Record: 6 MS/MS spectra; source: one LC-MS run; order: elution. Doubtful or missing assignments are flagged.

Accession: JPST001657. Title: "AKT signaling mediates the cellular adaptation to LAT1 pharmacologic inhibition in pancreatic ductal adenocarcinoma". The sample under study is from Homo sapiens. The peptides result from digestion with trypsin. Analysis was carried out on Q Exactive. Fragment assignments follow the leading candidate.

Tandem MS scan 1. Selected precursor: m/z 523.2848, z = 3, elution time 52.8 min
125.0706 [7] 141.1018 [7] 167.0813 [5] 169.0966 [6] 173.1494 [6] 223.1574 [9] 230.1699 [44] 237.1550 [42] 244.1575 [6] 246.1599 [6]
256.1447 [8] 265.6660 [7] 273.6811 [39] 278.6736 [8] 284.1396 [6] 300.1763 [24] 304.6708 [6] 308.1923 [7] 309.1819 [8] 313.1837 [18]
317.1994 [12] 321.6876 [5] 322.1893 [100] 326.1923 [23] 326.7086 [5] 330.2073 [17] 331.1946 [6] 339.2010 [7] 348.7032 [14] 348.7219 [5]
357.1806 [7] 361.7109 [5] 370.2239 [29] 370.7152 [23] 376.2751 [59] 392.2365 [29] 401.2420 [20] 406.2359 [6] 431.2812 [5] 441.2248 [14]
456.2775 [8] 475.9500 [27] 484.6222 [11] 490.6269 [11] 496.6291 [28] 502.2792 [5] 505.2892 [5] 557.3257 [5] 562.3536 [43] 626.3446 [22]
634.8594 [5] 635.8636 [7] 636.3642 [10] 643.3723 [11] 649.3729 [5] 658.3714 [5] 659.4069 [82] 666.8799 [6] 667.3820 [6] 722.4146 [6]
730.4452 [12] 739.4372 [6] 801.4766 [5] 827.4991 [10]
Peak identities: int. PA-CO at 141.1018, int. PA at 169.0966, intact tag at 230.1699, b2++ at 237.1550, int. PW-CO at 256.1447, b3-H2O++ at 278.6736, int. PW at 284.1396, b1 at 317.1994, b4-H3PO4++ at 322.1893, y3++ at 330.2073, b5-H3PO4++ at 370.7152, y1 at 376.2751, b6-H3PO4++ at 406.2359, b2-NH3 at 456.2775, precursor-H3PO4+++ at 490.6269, b3-NH3 at 557.3257, y2 at 562.3536, b4-H3PO4 at 643.3723, y3 at 659.4069, y4 at 730.4452, y5 at 827.4991
ID: (tmt)-SRTS(ph)PAPWK(tmt)
Certainty: likely, 80%
Also possible: (tmt)-SRT(ph)SPAPWK(tmt) - unlikely, 20%
The peaks do not settle the modification site.
Protein match: Serine/arginine repetitive matrix protein 2 (SRRM2, Q9UQ35)
Precursor neutral mass: 1566.833 Da

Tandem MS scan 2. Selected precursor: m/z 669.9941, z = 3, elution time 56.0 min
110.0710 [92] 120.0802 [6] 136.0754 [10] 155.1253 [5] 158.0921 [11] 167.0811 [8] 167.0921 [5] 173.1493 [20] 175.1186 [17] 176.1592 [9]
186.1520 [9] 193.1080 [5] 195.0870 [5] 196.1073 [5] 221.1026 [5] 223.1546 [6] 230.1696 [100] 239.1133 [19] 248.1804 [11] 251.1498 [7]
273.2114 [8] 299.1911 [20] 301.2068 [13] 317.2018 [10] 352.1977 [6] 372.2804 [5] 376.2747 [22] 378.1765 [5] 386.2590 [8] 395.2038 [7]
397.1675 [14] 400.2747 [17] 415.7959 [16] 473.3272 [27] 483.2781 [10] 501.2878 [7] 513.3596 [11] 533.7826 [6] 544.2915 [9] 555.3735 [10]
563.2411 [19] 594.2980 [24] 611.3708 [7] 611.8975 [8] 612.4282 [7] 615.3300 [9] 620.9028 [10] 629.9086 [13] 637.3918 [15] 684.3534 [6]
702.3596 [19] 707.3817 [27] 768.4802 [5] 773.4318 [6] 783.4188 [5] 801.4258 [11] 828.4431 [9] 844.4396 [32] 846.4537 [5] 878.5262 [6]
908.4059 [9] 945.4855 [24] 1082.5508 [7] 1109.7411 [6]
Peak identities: Imm-H at 110.0710, Imm-F at 120.0802, Imm-Y at 136.0754, y1-NH3 at 158.0921, y1 at 175.1186, intact tag at 230.1696, int. THL at 352.1977, y3-NH3 at 378.1765, y3 at 395.2038, b1 at 397.1675, b3-H3PO4 at 483.2781, b8-H3PO4++ at 533.7826, b3-H2O at 563.2411, y5 at 594.2980, y6 at 707.3817, b6-H3PO4 at 828.4431, y7 at 844.4396, b6-H2O at 908.4059, y8 at 945.4855, y9 at 1082.5508
ID: (tmt)-S(ph)PSPFTHTHLAQGYR
Certainty: probable, 90%
Monoisotopic mass: 2006.9567 Da
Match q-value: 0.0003
Protein match: Breast cancer type 1 susceptibility protein (BRCA1, P38398)
Precursor neutral mass: 2006.960 Da

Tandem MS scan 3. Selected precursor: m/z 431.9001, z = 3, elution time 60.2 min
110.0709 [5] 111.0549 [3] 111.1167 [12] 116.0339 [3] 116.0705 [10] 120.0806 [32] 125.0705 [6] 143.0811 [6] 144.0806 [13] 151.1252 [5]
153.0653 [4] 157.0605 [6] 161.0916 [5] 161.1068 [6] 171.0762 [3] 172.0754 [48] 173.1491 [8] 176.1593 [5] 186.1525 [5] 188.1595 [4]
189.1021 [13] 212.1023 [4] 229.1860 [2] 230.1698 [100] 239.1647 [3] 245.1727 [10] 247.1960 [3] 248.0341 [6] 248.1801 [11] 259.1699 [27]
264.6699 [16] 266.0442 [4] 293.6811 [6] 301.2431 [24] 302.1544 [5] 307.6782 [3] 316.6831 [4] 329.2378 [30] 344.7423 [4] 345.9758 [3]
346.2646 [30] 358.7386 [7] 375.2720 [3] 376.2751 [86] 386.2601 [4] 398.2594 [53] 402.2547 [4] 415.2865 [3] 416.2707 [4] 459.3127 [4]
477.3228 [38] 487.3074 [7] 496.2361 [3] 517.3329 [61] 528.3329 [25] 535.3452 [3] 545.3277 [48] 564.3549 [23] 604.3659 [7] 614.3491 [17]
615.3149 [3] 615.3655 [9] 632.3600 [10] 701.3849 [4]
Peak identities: Imm-F at 120.0806, intact tag at 230.1698, y2++ at 239.1647, a1 at 301.2431, b1 at 329.2378, y1 at 376.2751, b2-H3PO4 at 398.2594, y2-H2O at 459.3127, y2 at 477.3228, b2 at 496.2361, b3-H3PO4 at 545.3277, y3 at 564.3549, a3 at 615.3149, b4-H3PO4 at 632.3600
ID: (tmt)-VS(ph)FSSTK(tmt)
Certainty: confident, 98%
Monoisotopic mass: 1292.6783 Da
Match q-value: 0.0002
Protein match: Protein AHNAK2 (AHNAK2, Q8IVF2)
Precursor neutral mass: 1292.678 Da

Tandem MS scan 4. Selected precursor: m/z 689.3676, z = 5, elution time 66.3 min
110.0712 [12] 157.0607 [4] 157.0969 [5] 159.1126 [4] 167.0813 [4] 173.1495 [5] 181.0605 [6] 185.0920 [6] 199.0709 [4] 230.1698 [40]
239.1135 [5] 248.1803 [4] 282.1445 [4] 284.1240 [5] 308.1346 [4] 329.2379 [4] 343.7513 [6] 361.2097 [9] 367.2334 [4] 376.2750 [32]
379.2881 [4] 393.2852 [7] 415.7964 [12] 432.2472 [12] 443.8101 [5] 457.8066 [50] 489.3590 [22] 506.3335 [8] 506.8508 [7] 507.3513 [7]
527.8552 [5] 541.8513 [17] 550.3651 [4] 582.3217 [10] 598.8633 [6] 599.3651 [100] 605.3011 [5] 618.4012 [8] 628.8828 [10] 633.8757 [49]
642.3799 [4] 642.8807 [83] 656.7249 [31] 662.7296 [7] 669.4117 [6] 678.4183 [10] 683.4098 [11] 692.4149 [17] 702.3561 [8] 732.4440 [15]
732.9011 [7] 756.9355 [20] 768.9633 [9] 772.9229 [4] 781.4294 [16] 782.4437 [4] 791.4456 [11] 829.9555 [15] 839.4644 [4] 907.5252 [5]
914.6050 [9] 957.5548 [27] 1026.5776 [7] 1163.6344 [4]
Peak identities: Imm-H at 110.0712, int. SP-CO at 157.0969, int. SP-H2O at 167.0813, int. SP at 185.0920, intact tag at 230.1698, int. TH at 239.1135, int. SPP at 282.1445, int. PAD at 284.1240, b1 at 329.2379, b2++ at 343.7513, y1 at 376.2750, b3++ at 393.2852, b4++ at 457.8066, y2 at 489.3590, b5++ at 506.3335, b6++ at 541.8513, y8-H3PO4++ at 582.3217, b7++ at 599.3651, y3 at 618.4012, b8-H2O++ at 633.8757, b8++ at 642.8807, b9-H2O++ at 683.4098, b9++ at 692.4149, y4 at 732.4440, y11-H3PO4++ at 732.9011, b10++ at 756.9355, y12-H3PO4++ at 781.4294, b11-H2O++ at 791.4456, y13-H3PO4++ at 829.9555, b4 at 914.6050, y6 at 957.5548, y7-H3PO4 at 1026.5776, y8-H3PO4 at 1163.6344
ID: (tmt)-VK(tmt)VEPADSVESSPPSITHS(ph)PQNELK(tmt)
Certainty: confident, 99%
Monoisotopic mass: 3441.8001 Da
Protein match: Zinc finger protein 800 (ZNF800, Q2TB10)
Precursor neutral mass: 3441.802 Da

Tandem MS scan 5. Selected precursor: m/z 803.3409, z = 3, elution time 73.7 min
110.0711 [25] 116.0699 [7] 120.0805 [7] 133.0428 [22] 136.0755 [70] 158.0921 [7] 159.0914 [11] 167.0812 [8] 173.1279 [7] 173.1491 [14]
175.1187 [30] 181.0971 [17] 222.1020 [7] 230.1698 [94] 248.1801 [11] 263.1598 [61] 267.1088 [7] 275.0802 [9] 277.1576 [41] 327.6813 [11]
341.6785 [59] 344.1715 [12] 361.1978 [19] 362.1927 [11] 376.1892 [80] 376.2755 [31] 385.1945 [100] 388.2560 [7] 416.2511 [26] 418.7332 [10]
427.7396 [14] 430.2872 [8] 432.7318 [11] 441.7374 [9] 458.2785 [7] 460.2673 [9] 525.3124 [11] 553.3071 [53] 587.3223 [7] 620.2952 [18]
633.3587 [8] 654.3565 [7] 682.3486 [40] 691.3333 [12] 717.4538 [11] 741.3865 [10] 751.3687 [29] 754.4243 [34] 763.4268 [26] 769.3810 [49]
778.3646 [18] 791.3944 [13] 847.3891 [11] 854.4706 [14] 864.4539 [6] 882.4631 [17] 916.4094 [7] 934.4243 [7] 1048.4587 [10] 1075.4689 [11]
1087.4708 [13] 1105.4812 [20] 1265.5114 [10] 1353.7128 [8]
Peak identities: Imm-H at 110.0711, Imm-C(cam) at 133.0428, Imm-Y at 136.0755, y1-NH3 at 158.0921, Imm-W at 159.0914, y1 at 175.1187, intact tag at 230.1698, int. HE at 267.1088, int. C(cam)GG at 275.0802, b2++ at 277.1576, b3++ at 341.6785, y2-NH3 at 344.1715, y2 at 361.1978, b4-H2O++ at 376.1892, b4++ at 385.1945, a1 at 388.2560, b1 at 416.2511, b5-H2O++ at 432.7318, b5++ at 441.7374, y3 at 460.2673, a2 at 525.3124, b2 at 553.3071, y4 at 620.2952, a3 at 654.3565, b3 at 682.3486, y5 at 691.3333, a4 at 741.3865, b4-H2O at 751.3687, b4 at 769.3810, y6 at 778.3646, y7-H3PO4 at 847.3891, a5 at 854.4706, b5-H2O at 864.4539, b5 at 882.4631, y8-H3PO4 at 934.4243, y10-H3PO4 at 1048.4587, y11-H3PO4 at 1105.4812, y12-H3PO4 at 1265.5114
ID: (tmt)-WHESIYC(cam)GGGSS(ph)SAC(cam)VWR
Certainty: likely, 80%
Also possible: (tmt)-WHESIYC(cam)GGGS(ph)SSAC(cam)VWR - unlikely, 15%
The peaks do not settle the modification site.
Protein match: Oxysterol-binding protein-related protein 3 (OSBPL3, Q9H4L5)
Precursor neutral mass: 2407.001 Da

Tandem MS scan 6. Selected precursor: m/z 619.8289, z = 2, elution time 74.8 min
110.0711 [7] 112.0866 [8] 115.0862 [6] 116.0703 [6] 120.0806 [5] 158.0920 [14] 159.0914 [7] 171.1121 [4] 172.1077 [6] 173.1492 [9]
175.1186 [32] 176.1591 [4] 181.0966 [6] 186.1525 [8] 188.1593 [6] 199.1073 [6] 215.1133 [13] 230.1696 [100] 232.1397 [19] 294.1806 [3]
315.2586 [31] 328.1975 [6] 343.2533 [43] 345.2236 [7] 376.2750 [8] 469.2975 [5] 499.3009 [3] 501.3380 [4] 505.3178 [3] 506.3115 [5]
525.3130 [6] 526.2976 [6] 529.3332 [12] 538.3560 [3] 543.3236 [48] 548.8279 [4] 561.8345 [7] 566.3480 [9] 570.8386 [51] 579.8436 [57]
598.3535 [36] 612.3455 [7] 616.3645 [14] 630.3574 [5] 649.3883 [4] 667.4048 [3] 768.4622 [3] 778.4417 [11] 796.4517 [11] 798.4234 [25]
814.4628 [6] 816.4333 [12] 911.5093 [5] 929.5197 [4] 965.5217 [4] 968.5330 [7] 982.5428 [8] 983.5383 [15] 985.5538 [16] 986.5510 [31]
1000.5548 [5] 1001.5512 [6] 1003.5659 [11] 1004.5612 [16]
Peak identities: Imm-R-NH3 at 112.0866, y1-NH3 at 158.0920, Imm-W at 159.0914, int. IG at 171.1121, y1 at 175.1186, int. PT-H2O at 181.0966, int. PT at 199.1073, y2-NH3 at 215.1133, intact tag at 230.1696, y2 at 232.1397, a1 at 315.2586, y3-NH3 at 328.1975, b1 at 343.2533, y3 at 345.2236, a2 at 501.3380, y5-H2O at 525.3130, y5-NH3 at 526.2976, b2 at 529.3332, y5 at 543.3236, precursor-H3PO4++ at 570.8386, b3-H3PO4 at 598.3535, y6-H3PO4 at 612.3455, b5-H3PO4 at 796.4517, y7-H3PO4 at 798.4234
ID: (tmt)-IWS(ph)PTIGR
Certainty: confident, 99%
Monoisotopic mass: 1237.6423 Da
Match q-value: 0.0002
Protein match: Transmembrane protein 131 (TMEM131, Q92545)
Precursor neutral mass: 1237.643 Da